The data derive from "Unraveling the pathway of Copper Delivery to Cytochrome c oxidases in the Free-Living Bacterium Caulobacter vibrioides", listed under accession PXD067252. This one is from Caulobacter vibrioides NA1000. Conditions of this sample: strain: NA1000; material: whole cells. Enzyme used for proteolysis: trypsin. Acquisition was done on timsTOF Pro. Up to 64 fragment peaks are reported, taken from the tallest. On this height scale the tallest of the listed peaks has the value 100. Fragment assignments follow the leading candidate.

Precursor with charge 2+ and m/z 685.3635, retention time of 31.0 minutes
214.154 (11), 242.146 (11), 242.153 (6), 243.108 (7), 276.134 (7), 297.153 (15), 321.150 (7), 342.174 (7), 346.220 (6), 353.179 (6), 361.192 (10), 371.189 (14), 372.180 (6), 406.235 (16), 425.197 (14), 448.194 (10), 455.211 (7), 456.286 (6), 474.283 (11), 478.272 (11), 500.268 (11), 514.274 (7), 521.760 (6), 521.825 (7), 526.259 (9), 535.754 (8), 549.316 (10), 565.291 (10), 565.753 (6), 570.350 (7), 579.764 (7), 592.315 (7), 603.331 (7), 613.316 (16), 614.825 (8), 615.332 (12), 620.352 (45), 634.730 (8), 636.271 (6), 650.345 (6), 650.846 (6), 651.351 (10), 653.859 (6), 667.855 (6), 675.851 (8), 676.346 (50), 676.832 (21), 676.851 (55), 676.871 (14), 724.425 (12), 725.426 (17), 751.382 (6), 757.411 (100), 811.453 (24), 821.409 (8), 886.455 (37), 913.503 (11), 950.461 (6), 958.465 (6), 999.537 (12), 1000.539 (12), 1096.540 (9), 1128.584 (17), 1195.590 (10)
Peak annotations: 478.272 y4, 549.316 y5 +A, 620.352 y6 +A, 757.411 y7 +H, 886.455 y8 +E, 999.537 y9 +L, 500.268 y9++, 1128.584 y10 +E, 242.153 b3 +AAV, 371.189 b4 +E, 613.316 b6 +LE, 821.409 b8 +HA, 1096.540 b11 +AGF, 1195.590 b12 +V, 603.331 y6-NH3, 353.179 b4-H2O, 214.154 a3, 676.346 prec-H2O++, 676.851 prec-NH3++, 276.134 int AGF, 1000.539 y9 13C
Peptide matches:
1) AAVELEHAAGFVR, confident, 99%
PTMs: none
Share of listed intensity explained: 53%
Backbone bonds with an ion: 9 of 12
Protein's organism: Caulobacter vibrioides
Neutral mass: 1368.712 Da
Order not fixed by the main ion series: A1-V3, G10-F11